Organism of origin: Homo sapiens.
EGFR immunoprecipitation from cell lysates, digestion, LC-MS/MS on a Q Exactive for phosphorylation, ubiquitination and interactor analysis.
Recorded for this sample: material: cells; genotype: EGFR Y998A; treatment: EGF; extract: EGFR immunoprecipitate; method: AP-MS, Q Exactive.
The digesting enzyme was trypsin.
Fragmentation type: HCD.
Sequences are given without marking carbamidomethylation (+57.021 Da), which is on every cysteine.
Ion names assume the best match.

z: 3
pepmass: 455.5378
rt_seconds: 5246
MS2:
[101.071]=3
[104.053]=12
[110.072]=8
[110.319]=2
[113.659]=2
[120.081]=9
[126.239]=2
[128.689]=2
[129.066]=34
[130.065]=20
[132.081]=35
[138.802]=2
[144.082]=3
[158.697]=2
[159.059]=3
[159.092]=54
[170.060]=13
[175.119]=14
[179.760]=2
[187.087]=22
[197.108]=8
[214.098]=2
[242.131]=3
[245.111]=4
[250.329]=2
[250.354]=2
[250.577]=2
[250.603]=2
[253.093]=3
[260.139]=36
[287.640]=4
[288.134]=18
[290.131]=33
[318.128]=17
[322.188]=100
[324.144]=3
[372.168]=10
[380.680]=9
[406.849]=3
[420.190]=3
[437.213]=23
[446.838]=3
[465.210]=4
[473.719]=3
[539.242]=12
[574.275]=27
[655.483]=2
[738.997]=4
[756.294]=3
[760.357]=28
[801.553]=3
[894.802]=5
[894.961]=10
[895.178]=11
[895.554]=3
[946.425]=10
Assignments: 322.188 [y2], 159.092 [immonium W], 260.139 [a2], 290.131 [int. WM-28], 760.357 [y5], 574.275 [y4], 437.213 [y3], 288.134 [b2], 318.128 [int. WM], 175.119 [y1], 104.053 [immonium M], 539.242 [y7(2+)], 946.425 [y6], 372.168 [y5-17(2+)], 380.680 [y5(2+)], 120.081 [immonium F], 110.072 [immonium H], 287.640 [y4(2+)], 465.210 [y6-17(2+)], 324.144 [int. WH], 473.719 [y6(2+)], 253.093 [int. HN[Deamidated]], 420.190 [y3-17]
Candidates:
1. TWMWWHN[Deamidated]FR - 99%
PTMs: deamidation on N7; Molecular formula: C67H81N17O13S; Calculated monoisotopic mass: 1363.5920 Da; Intensity explained: 66%; Backbone bonds with an ion: 7 of 8; Source protein: Protein arginine N-methyltransferase 5 (PRMT5, O14744); Protein positions: 185-193; Taxon: Homo sapiens; Order taken from the database: T1-W2